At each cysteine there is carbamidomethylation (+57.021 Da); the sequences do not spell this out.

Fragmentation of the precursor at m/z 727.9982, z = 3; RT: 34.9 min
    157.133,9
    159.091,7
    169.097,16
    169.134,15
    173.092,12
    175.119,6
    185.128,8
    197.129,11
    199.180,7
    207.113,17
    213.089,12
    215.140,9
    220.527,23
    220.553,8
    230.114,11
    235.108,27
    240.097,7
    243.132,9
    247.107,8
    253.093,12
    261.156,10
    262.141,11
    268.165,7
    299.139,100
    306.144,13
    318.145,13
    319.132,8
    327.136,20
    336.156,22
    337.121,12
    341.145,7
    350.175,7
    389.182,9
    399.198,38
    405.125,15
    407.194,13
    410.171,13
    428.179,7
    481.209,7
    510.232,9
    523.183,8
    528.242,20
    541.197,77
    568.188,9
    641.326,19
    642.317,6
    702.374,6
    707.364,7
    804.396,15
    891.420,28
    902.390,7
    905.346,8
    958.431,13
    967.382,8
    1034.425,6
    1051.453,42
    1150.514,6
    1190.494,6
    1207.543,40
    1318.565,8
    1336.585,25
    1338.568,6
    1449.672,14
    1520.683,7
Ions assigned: 262.141 = y2 | 399.198 = y3 | 528.242 = y4 | 641.326 = y5 | 804.396 = y6 | 891.420 = y7 | 1051.453 = y8 | 1150.514 = y9 | 1207.543 = y10 | 1336.585 = y11 | 1449.672 = y12 | 327.136 = b2 | 428.179 = b3 | 510.232 = y4-H2O | 1034.425 = y8-NH3 | 1318.565 = y11-H2O | 410.171 = b3-H2O | 481.209 = b4-H2O | 299.139 = a2 | 157.133 = int. AL-CO | 173.092 = int. TA | 185.128 = int. AL | 207.113 = int. AY-CO | 235.108 = int. AY | 253.093 = int. HD | 306.144 = int. AYA | 318.145 = int. YTA-H2O | 336.156 = int. YTA | 407.194 = int. TAYA
Leading candidate: YYTAYALEGVCSYLEHDK (0.99)
PTMs: only the fixed ones | Monoisotopic mass: 2180.9725 Da | Backbone bonds with an ion: 13 of 17 | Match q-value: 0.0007 | Protein match: Rhoptry-associated protein 1 (PF3D7_1410400, Q8ILZ1) | Taxon: Plasmodium falciparum | Measured neutral mass: 2180.973 Da | Order taken from the database: A4-A6, D17-K18

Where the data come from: The specimen is from Plasmodium falciparum 3D7. Protease: trypsin. The measurements used Q Exactive HF as the mass spectrometer and HCD for fragmentation.